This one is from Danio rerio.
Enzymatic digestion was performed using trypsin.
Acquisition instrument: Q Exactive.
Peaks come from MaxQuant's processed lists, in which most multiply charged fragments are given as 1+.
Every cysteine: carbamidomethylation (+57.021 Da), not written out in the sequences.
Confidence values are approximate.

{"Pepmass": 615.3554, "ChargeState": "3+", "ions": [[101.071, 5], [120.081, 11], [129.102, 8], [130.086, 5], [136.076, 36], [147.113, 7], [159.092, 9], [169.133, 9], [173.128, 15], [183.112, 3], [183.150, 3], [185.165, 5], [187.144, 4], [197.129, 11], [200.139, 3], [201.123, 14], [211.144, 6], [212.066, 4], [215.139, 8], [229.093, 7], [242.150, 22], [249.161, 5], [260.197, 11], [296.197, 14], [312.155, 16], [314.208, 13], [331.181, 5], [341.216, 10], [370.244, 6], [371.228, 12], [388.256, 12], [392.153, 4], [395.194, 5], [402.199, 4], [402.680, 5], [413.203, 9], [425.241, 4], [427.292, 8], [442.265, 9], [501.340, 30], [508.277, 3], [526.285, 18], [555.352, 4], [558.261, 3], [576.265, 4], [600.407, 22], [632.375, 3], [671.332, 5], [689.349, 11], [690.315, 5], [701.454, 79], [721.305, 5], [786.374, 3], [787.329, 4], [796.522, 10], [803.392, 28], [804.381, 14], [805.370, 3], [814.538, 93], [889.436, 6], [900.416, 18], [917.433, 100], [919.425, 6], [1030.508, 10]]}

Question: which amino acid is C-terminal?
Lysine, symbol K.

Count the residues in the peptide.
Its length is 16 residues.

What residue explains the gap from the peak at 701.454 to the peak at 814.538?
That is a gap of 113.084, so it matches leucine or isoleucine (L/I) (residue mass 113.084).

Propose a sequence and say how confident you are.
IPVDTYNNILTVLQLK - confident, 98%

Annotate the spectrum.
Imm-Q = 101.07; y1-H2O = 129.10; y1-NH3 = 130.09; Imm-Y = 136.08; y1 = 147.11; internal PV-CO = 169.13; internal TV-CO = 173.13; internal TV-H2O = 183.11; a2 = 183.15; internal LT-CO = 187.14; internal PV = 197.13; internal TV = 201.12; b2 = 211.14; internal LT = 215.14; internal NN = 229.09; internal LQ = 242.15; y2 = 260.20; internal LTV-H2O = 296.20; internal PVD = 312.16; internal LTV = 314.21; internal NIL = 341.22; y3-H2O = 370.24; y3-NH3 = 371.23; y3 = 388.26; internal YNN = 392.15; internal PVDT = 413.20; b4 = 425.24; internal ILTV = 427.29; internal NILT = 442.27; y4 = 501.34; b5-H2O = 508.28; b5 = 526.29; internal PVDTY = 576.27; y5 = 600.41; b6-H2O = 671.33; b6 = 689.35; y6 = 701.45; b7-NH3 = 786.37; y7-H2O = 796.52; b7 = 803.39; y7 = 814.54; a8 = 889.44; b8-NH3 = 900.42; b8 = 917.43; b9 = 1030.51

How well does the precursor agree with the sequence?
The m/z should be 615.3558 in theory, so the error is -0.6 ppm.

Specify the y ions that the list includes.
y1, y2, y3, y4, y5, y6 and y7.

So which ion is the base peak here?
The ion b8 accounts for m/z 917.433: the first 8 residues (IPVDTYNN), charge 1+.